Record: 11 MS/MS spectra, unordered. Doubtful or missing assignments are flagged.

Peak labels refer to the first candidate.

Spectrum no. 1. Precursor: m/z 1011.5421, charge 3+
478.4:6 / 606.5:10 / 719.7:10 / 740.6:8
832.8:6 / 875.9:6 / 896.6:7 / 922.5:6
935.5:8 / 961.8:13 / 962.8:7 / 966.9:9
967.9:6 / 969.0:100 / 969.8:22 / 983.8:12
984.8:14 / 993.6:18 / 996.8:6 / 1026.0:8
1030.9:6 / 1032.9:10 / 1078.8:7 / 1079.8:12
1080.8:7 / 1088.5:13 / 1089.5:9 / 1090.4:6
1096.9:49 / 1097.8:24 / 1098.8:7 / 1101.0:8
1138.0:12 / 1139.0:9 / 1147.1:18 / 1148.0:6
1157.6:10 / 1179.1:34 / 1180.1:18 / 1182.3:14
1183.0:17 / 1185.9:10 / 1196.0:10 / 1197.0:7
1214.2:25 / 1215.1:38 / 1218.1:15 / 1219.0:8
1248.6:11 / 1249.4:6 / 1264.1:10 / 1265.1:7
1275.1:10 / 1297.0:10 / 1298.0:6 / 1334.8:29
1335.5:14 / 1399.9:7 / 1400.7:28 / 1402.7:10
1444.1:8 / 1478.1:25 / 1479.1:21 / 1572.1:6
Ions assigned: 478.4 = y(4), 606.5 = y(5) +Q, 719.7 = y(6) +L, 832.8 = y(7) +L, 961.8 = y(8) +E, 1032.9 = y(9) +A, 1196.0 = y(10) +Y, 1297.0 = y(11) +T, 969.0 = y(17)²⁺, 1026.0 = y(18)²⁺ +L, 1147.1 = y(20)²⁺ +NE, 1183.0 = y(21)²⁺ +A, 1275.1 = y(23)²⁺ +LA, 740.6 = b(8), 983.8 = b(10) +NE, 1096.9 = b(11) +L, 1157.6 = b(22)²⁺, 1214.2 = b(23)²⁺ +L, 1334.8 = b(25)²⁺ +QI, 1400.7 = b(26)²⁺ +M, 1444.1 = b(27)²⁺ +S, 1078.8 = b(11)-H2O, 1079.8 = b(11)-NH3, 962.8 = y(8) isotope, 1080.8 = b(11)-NH3 isotope, 1097.8 = b(11) isotope, 1197.0 = y(10) isotope, 1298.0 = y(11) isotope
Suggested sequence: GTQVVLAANELPSIN[Deamidated]DITYAELLQIMSK (more likely than not); else GTQVVLAAN[Deamidated]ELPSINDITYAELLQIMSK (less likely)
Observed mass: 3031.604 Da

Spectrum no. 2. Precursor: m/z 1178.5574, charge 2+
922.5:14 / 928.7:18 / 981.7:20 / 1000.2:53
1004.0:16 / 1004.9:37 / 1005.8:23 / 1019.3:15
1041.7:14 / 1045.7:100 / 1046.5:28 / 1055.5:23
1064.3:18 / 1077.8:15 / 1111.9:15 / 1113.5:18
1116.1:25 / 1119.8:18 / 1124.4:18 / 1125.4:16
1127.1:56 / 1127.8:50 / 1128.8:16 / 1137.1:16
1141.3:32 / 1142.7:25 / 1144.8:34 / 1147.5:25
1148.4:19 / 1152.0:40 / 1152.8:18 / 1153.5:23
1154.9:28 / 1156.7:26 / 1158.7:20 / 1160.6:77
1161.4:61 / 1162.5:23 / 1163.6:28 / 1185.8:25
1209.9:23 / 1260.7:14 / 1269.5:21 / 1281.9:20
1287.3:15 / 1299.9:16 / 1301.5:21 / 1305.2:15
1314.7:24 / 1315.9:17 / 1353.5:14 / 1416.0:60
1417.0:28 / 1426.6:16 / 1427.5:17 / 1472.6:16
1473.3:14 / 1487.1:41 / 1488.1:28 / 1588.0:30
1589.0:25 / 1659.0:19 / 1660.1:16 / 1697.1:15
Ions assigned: 928.7 = y(8), 1185.8 = y(10) +EQ, 1314.7 = y(11) +E, 1416.0 = y(12) +T, 1487.1 = y(13) +A, 1588.0 = y(14) +T, 1659.0 = y(15) +A, 981.7 = y(18)²⁺ +STD, 1041.7 = b(10), 1299.9 = b(12) +EE, 922.5 = b(9)-H2O, 1281.9 = b(12)-H2O, 1315.9 = y(11) isotope, 1417.0 = y(12) isotope, 1488.1 = y(13) isotope, 1589.0 = y(14) isotope, 1660.1 = y(15) isotope
Suggested sequence: VFFSTDATATEEQDLHDSTIK picked at isotope +1 (almost certain)
Modifications: none; Molecular formula: C102H155N25O39; Intensity explained: 25%; Observed mass: 2355.100 Da (M+1 peak); Order not fixed by the main ion series: V1-F3, S4-D6, D14-K21

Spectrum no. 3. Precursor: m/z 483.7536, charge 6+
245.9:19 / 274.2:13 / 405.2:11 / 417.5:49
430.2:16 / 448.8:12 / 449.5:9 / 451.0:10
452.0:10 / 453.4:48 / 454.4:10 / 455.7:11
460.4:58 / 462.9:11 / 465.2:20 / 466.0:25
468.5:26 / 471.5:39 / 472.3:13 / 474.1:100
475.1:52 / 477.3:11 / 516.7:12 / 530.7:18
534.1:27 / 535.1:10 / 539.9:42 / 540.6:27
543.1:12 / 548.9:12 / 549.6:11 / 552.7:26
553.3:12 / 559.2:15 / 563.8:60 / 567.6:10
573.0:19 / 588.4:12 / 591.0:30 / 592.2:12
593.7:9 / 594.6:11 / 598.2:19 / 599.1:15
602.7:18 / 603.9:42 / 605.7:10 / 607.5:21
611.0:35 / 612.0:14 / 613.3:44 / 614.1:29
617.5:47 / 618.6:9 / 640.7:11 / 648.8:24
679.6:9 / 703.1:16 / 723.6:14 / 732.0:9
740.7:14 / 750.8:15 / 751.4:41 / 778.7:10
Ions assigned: 471.5 = y(4), 740.7 = y(13)²⁺, 539.9 = y(14)³⁺ +H, 611.0 = y(16)³⁺ +NV, 274.2 = b(6)²⁺, 591.0 = b(12)²⁺, 613.3 = b(18)³⁺, 472.3 = y(4) isotope
Suggested sequence: HGTGHGVGSYLNVHEGPHLISFKPQAR picked at isotope +2 (highly likely)
Modifications: none; Molecular formula: C129H195N41O36; Intensity explained: 16%; Observed mass: 2896.478 Da (M+2 peak); Order not fixed by the main ion series: H1-G6, V7-L11, E15-H18, L19-K23, P24-R27

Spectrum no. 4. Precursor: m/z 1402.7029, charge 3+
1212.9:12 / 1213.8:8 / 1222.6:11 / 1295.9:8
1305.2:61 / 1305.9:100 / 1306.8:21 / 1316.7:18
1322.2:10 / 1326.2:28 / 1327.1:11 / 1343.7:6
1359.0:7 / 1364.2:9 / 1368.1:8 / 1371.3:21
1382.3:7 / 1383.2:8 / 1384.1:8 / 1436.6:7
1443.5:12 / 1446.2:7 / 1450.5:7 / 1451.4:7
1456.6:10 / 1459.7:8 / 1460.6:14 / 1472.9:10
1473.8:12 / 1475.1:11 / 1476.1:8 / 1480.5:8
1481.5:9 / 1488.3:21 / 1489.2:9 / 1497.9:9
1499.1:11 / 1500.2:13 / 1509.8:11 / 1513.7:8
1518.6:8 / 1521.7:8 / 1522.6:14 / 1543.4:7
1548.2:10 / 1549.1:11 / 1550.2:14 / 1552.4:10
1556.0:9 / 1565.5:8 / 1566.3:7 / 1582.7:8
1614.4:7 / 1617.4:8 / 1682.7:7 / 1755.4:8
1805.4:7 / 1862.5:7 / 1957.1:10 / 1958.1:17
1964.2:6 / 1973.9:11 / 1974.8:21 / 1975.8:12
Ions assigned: 1488.3 = y(27)²⁺, 1617.4 = y(29)²⁺ +EE, 1755.4 = y(31)²⁺ +FE, 1862.5 = y(33)²⁺ +DV, 1456.6 = b(14), 1497.9 = b(28)²⁺, 1957.1 = b(37)-H2O²⁺, 1326.2 = y(24)²⁺ or b(25)-H2O²⁺
Suggested sequence: LGAAGLDVFEEEPQVPQELLGM[Oxidation]DN[Deamidated]VVLLPHVGSGTWDTR (less likely); else LGAAGLDVFEEEPQVPQ[Deamidated]ELLGM[Oxidation]DNVVLLPHVGSGTWDTR (less likely)
These differ only in where the modification sits.
Observed mass: 4205.087 Da

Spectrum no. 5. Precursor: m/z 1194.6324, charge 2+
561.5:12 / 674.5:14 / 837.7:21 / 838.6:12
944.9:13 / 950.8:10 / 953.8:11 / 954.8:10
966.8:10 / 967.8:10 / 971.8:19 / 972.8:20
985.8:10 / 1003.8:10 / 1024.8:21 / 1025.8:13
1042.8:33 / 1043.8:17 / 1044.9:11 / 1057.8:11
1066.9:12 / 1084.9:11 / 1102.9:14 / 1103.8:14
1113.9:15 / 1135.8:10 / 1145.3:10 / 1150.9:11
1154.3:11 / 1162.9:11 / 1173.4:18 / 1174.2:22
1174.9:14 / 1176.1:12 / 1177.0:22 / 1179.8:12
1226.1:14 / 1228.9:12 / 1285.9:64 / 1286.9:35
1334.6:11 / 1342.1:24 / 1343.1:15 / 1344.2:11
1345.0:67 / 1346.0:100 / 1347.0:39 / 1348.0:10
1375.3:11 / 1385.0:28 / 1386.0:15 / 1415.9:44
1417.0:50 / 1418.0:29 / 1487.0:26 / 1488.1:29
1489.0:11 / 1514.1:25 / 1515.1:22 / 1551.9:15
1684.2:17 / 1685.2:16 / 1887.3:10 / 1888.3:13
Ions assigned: 561.5 = y(5), 674.5 = y(6) +L, 837.7 = y(7) +Y, 950.8 = y(8) +L, 1113.9 = y(9) +Y, 1228.9 = y(10) +D, 1285.9 = y(11) +G, 1385.0 = y(12) +V, 1514.1 = y(13) +E, 1684.2 = y(15) +GL, 1066.9 = y(19)²⁺, 1003.8 = b(10), 1102.9 = b(11) +V, 985.8 = b(10)-H2O, 1084.9 = b(11)-H2O, 838.6 = y(7) isotope, 1286.9 = y(11) isotope, 1386.0 = y(12) isotope, 1515.1 = y(13) isotope, 1685.2 = y(15) isotope
Suggested sequence: VVGFVTTGLEVGDYLYLGSLER picked at isotope +1 (almost certain)
Modifications: none; Molecular formula: C110H171N25O34; Intensity explained: 30%; Organism: Selaginella moellendorffii; Observed mass: 2387.250 Da (M+1 peak); Order not fixed by the main ion series: V1-G3, F4-T7, G8-L9, G18-R22

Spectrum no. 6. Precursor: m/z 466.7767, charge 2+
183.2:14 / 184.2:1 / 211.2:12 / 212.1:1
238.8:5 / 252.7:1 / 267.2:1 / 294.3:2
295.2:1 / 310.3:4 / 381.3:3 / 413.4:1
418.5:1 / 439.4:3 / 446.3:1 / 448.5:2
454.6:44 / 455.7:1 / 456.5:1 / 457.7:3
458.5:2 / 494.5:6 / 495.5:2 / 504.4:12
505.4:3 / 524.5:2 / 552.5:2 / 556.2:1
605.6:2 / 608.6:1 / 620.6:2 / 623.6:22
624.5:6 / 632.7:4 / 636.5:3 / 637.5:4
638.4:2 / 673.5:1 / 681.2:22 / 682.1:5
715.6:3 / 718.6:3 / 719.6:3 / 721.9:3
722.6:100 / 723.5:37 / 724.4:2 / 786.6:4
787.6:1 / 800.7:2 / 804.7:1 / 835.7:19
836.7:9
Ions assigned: 381.3 = y(3) +YAK, 494.5 = y(4) +L, 623.6 = y(5) +E, 722.6 = y(6) +V, 835.7 = y(7) +L, 211.2 = b(2) +PL, 310.3 = b(3) +V, 439.4 = b(4) +E, 552.5 = b(5) +L, 715.6 = b(6) +Y, 786.6 = b(7) +A, 183.2 = a(2), 495.5 = y(4) isotope, 624.5 = y(5) isotope, 723.5 = y(6) isotope, 787.6 = b(7) isotope, 836.7 = y(7) isotope
Suggested sequence: PLVELYAK (almost certain)
Modifications: none; Molecular formula: C45H73N9O12; Intensity explained: 62%; Observed mass: 931.539 Da; Order not fixed by the main ion series: none

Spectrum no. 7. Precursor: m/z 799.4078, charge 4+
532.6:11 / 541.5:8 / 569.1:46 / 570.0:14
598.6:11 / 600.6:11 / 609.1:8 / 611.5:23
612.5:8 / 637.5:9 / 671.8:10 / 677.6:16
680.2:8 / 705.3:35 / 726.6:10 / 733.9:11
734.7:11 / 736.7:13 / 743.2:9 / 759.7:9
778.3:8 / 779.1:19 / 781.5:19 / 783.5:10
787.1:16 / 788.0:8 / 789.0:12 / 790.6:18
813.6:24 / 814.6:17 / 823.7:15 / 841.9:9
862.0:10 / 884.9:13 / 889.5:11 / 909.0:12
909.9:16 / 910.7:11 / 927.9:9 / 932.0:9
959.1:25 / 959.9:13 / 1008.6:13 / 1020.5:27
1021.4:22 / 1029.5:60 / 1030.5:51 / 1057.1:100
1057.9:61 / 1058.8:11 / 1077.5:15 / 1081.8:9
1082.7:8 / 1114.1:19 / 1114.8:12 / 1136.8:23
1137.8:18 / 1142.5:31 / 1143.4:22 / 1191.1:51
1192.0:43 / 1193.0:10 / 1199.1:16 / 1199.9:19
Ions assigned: 611.5 = y(4), 1136.8 = y(8), 569.1 = y(8)²⁺, 1191.1 = y(20)²⁺, 598.6 = b(5), 726.6 = b(7) +AG, 813.6 = b(8) +S, 927.9 = b(18)²⁺, 1029.5 = b(20)²⁺ +GF, 1142.5 = y(19)²⁺ or b(22)²⁺, 612.5 = y(4) isotope, 1137.8 = y(8) isotope
Suggested sequence: M[Oxidation]HIAEAGSPGN[Deamidated]PVVLLLHGFPELWYSWR picked at isotope +1 (highly likely)
Modifications: oxidation on M1 and deamidation on N11; Molecular formula: C150H217N37O39S; Intensity explained: 26%; Observed mass: 3193.602 Da (M+1 peak); Order not fixed by the main ion series: M1-E5, A6-G7, P9-H18, G19-F20, P21-W24, Y25-R28

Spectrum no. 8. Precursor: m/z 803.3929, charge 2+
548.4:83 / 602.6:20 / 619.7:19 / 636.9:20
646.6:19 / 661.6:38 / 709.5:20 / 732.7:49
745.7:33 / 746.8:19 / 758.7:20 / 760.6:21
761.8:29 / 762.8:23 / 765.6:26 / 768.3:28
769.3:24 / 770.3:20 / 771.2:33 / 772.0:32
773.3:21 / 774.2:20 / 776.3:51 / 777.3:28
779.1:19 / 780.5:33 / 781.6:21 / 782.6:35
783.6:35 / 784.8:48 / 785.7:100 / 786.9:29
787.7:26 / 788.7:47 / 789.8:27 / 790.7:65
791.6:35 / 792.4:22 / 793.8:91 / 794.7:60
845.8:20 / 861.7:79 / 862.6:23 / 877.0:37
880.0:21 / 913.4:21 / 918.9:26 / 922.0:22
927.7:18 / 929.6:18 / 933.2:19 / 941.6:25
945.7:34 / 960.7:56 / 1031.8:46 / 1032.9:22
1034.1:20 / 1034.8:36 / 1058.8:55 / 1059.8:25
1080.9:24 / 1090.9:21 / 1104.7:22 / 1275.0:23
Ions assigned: 548.4 = y(6), 661.6 = y(7) +I, 732.7 = y(8) +A, 861.7 = y(9) +E, 960.7 = y(10) +V, 1031.8 = y(11) +A, 646.6 = b(5), 745.7 = b(6) +V, 945.7 = b(8) +EA, 1058.8 = b(9) +I, 927.7 = b(8)-H2O, 746.8 = b(6) isotope, 862.6 = y(9) isotope, 1032.9 = y(11) isotope, 1059.8 = b(9) isotope
Suggested sequence: W[Dioxidation]INEAVEAIGADASK (highly likely)
Modifications: dioxidation on W1; Molecular formula: C69H108N18O26; Intensity explained: 29%; Observed mass: 1604.771 Da; Order not fixed by the main ion series: W1-E4, G10-K15

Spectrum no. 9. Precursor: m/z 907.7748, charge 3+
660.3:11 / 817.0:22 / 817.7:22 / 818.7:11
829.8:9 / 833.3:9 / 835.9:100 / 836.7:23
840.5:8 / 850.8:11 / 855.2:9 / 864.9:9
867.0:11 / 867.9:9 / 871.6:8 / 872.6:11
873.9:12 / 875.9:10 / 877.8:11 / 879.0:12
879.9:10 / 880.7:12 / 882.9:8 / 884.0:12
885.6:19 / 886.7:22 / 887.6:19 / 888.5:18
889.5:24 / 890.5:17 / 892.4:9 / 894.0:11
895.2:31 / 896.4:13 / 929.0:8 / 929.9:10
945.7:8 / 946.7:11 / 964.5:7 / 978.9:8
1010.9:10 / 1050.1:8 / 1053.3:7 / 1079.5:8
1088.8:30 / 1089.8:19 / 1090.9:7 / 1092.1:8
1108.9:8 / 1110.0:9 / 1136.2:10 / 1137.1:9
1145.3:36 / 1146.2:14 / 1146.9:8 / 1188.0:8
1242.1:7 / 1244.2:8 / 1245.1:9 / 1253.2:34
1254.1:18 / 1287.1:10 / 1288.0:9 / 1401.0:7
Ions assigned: 1088.8 = y(10), 817.0 = y(15)²⁺ or b(14)²⁺, 1089.8 = y(10) isotope
Suggested sequence: DRFQEAEVLDDSQVPIIDFSGDPK picked at isotope +1 (less likely); else DRFQ[Deamidated]EAEVLDDSQVPIIDFSGDPK (less likely)
The extra dalton could be deamidation or an isotope peak.
Observed mass: 2720.303 Da (M+1 peak)

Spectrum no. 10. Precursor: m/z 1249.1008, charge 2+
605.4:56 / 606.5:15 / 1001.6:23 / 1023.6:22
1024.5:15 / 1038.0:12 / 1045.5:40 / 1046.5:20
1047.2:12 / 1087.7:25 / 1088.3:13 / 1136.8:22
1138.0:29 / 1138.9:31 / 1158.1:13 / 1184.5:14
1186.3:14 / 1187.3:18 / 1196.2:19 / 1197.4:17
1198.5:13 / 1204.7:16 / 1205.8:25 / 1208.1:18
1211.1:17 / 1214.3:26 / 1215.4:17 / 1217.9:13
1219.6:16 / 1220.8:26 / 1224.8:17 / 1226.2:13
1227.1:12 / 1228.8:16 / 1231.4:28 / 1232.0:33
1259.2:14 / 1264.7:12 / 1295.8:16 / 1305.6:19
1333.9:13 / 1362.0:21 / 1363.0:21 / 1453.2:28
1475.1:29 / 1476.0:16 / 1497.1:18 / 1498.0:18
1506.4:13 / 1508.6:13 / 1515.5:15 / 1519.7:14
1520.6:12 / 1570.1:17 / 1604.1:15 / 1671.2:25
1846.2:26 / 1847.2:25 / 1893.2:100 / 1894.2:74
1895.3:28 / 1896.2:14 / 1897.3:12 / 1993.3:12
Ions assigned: 1023.6 = y(10), 1136.8 = y(11) +I, 1497.1 = y(15), 1893.2 = y(19), 605.4 = b(5), 1001.6 = b(9), 1205.8 = b(11) +GM[Oxidation], 1362.0 = b(13) +GV, 1475.1 = b(14) +I, 1604.1 = b(15) +E, 1846.2 = b(17) +EL, 1217.9 = y(12)-H2O, 606.5 = b(5) isotope, 1024.5 = y(10) isotope, 1363.0 = b(13) isotope, 1476.0 = b(14) isotope, 1498.0 = y(15) isotope, 1847.2 = b(17) isotope, 1894.2 = y(19) isotope
Suggested sequence: NFPFVPGLEGM[Oxidation]GVIEELGDGVTGF (about even)
Observed mass: 2496.187 Da

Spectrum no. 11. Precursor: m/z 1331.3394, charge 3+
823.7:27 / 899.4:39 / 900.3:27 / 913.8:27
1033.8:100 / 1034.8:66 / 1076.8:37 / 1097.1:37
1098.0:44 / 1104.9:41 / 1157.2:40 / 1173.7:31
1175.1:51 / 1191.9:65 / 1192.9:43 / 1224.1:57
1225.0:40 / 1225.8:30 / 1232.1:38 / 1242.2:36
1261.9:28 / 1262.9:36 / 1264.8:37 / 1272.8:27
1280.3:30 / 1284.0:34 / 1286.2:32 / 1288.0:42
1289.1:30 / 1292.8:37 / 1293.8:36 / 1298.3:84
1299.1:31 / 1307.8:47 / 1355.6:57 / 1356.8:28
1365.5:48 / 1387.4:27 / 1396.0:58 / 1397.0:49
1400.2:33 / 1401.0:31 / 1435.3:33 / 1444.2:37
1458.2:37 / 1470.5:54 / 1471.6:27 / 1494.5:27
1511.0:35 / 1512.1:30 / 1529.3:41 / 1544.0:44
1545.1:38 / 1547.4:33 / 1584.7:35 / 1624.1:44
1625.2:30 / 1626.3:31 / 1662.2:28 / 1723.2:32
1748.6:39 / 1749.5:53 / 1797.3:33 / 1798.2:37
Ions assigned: 823.7 = y(8), 1033.8 = y(10) +PI, 1104.9 = y(11) +A, 1191.9 = y(12) +S, 1396.0 = y(14) +GF, 1511.0 = y(15) +D, 1624.1 = y(16) +L, 1723.2 = y(17) +V, 1365.5 = y(27)²⁺, 1458.2 = y(29)²⁺ +GQ, 1529.3 = y(31)²⁺ +AA, 1076.8 = b(11), 1261.9 = b(13) +GQ, 1544.0 = b(16) +GPQ, 1298.3 = b(26)²⁺, 1444.2 = b(29)²⁺ +GFS, 1584.7 = b(32)²⁺ +API, 1034.8 = y(10) isotope, 1192.9 = y(12) isotope, 1397.0 = y(14) isotope, 1512.1 = y(15) isotope, 1545.1 = b(16) isotope, 1625.2 = y(16) isotope
Suggested sequence: KGDNTAFTVAAGQGPQPQ[Deamidated]GTIQVVLDGFSAPITAGNFADK picked at isotope +2 (less likely); else KGDNTAFTVAAGQGPQPQGTIQ[Deamidated]VVLDGFSAPITAGNFADK picked at isotope +2 (less likely); else KGDNTAFTVAAGQGPQ[Deamidated]PQGTIQVVLDGFSAPITAGNFADK picked at isotope +2 (less likely); else KGDN[Deamidated]TAFTVAAGQGPQPQGTIQVVLDGFSAPITAGNFADK picked at isotope +2 (less likely)
Observed mass: 3990.996 Da (M+2 peak)

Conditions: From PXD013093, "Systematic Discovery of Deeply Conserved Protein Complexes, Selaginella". Organism of origin: Selaginella moellendorffii. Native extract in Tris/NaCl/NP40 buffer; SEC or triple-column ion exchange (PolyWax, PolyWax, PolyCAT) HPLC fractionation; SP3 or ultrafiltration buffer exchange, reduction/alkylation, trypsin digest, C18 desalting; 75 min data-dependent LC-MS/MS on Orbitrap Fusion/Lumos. Proteins were proteolysed with trypsin. Spectra from Orbitrap Fusion Lumos. Fragments were measured at unit resolution, so match them within 0.5 m/z.